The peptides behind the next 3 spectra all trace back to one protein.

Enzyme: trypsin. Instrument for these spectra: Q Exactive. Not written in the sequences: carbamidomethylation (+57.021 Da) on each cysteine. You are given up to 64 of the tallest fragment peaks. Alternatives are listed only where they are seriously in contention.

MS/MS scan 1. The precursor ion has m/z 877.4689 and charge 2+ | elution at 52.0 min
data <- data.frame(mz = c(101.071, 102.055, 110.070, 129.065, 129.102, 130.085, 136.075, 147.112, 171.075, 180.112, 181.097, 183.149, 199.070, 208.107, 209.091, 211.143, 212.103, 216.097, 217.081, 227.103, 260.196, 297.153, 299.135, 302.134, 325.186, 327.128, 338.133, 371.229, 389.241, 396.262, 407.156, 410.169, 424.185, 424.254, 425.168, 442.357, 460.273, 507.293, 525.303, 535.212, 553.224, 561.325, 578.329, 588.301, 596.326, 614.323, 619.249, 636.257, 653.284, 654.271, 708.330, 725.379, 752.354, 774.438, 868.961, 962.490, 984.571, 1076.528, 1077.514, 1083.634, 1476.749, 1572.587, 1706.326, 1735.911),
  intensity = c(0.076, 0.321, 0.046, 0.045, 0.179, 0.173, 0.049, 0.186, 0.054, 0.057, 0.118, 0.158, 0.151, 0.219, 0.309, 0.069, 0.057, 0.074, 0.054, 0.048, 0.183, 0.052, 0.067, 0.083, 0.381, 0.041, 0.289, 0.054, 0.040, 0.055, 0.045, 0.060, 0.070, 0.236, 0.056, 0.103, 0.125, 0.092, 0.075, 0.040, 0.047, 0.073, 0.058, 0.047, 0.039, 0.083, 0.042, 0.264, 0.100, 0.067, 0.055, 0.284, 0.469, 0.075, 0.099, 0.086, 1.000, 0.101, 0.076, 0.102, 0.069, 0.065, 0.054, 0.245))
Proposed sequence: QPESQTVPINVTAEIK, probability 99%
Assigned peaks: a1 (101.071); E immonium (102.055); y1-H2O (129.102); y1-NH3 (130.085); y1 (147.112); int(PI-CO) (183.149); int(ES-H2O) (199.070); b2-H2O (208.107); b2-NH3 (209.091); int(PI) (211.143); int(SQ) (216.097); int(ES) (217.081); int(PE) (227.103); y2 (260.196); int(TAE) (302.134); int(PIN) (325.186); b3-NH3 (338.133); y3-H2O (371.229); y3 (389.241); b4-H2O (424.185); int(VPIN) (424.254); b4-NH3 (425.168); y4 (460.273); int(PINVT) (525.303); b5-NH3 (553.224); y5 (561.325); b6-H2O (653.284); b6-NH3 (654.271); b7-H2O (752.354); y7 (774.438); prec-NH3++ (868.961); b9-H2O (962.490); y9 (984.571); b10-H2O (1076.528); b10-NH3 (1077.514); y10 (1083.634); b14-H2O (1476.749)

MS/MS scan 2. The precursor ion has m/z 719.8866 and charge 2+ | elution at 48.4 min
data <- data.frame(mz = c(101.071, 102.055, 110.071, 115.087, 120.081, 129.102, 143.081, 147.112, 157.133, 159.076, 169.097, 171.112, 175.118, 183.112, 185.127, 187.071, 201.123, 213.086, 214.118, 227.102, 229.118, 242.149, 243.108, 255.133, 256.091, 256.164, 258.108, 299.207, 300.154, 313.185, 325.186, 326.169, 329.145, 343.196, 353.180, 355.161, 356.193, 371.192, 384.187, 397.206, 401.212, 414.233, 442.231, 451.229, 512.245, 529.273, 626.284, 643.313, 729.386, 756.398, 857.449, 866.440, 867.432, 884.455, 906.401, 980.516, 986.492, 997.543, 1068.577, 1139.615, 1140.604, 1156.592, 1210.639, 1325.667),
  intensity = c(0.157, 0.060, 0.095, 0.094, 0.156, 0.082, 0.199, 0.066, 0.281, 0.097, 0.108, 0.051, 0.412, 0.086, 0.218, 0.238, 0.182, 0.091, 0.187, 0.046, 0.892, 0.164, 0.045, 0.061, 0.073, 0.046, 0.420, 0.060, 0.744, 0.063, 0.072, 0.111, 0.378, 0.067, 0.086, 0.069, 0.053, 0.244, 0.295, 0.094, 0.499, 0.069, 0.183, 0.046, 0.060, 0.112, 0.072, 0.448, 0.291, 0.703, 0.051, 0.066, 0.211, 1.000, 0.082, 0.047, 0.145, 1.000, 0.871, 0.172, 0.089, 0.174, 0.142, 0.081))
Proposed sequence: LDAAALQLNQPER, probability 99%
Assigned peaks: Q immonium (101.071); E immonium (102.055); int(AA-CO) (115.087); int(AA) (143.081); int(DA-CO) (159.076); y1 (175.118); int(DA) (187.071); a2 (201.123); int(AAA) (214.118); int(PE) (227.102); b2 (229.118); int(LQ) (242.149); int(NQ) (243.108); int(AAL) (256.164); int(DAA) (258.108); b3 (300.154); int(ALQ) (313.185); int(DAAA) (329.145); a4 (343.196); b4-H2O (353.180); int(QPE) (355.161); int(QLN) (356.193); b4 (371.192); y3-NH3 (384.187); y3 (401.212); a5 (414.233); b5 (442.231); y4-NH3 (512.245); y4 (529.273); y5-NH3 (626.284); y5 (643.313); y6 (756.398); y7-H2O (866.440); y7-NH3 (867.432); y7 (884.455); y8-NH3 (980.516); y8 (997.543); y9 (1068.577); y10 (1139.615); y11 (1210.639); y12 (1325.667)
Apparently also in the isolation window: AIVGLEQPTGGEIR, charge 2, m/z 720.40; its peaks: b2 (185.127); y7 (729.386); y8 (857.449); y9 (986.492); y11 (1156.592)

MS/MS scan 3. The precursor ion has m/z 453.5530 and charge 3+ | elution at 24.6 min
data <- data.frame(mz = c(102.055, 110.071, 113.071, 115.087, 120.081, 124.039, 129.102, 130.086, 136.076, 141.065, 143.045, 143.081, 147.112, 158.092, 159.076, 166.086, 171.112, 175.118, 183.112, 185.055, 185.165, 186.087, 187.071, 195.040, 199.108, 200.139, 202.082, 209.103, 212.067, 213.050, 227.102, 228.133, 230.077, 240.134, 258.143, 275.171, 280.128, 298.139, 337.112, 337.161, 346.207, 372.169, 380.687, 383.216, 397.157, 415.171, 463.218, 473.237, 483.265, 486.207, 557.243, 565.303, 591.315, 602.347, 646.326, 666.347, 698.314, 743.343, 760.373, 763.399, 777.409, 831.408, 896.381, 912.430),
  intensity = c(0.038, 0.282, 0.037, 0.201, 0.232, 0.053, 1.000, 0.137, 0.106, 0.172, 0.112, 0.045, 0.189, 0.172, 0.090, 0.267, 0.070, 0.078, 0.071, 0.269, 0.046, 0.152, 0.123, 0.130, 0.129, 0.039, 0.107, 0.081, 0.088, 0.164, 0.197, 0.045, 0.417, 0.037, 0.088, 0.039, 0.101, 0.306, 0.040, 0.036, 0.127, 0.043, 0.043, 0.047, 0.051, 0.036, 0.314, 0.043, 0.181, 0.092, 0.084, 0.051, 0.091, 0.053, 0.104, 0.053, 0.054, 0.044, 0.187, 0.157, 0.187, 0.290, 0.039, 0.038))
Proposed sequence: DNINAANYHAQK, probability 99%
Assigned peaks: H immonium (110.071); y1-H2O (129.102); y1-NH3 (130.086); Y immonium (136.076); y1 (147.112); a2 (202.082); b2-H2O (212.067); b2-NH3 (213.050); b2 (230.077); y2-NH3 (258.143); y2 (275.171); int(HAQ) (337.161); y3 (346.207); y6++ (380.687); int(NYH) (415.171); y4 (483.265); int(ANYH) (486.207); y5 (646.326); y6-NH3 (743.343); y6 (760.373); y7 (831.408)

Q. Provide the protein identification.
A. Ig-like domain-containing protein (HMPREF9195_00510, A0AA87TFS6, Treponema medium).

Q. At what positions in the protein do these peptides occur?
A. DNINAANYHAQK (554-565), QPESQTVPINVTAEIK (723-738), LDAAALQLNQPER (1068-1080).

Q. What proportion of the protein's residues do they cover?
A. The peptides include 41 of the 1146 residues of the protein (4%).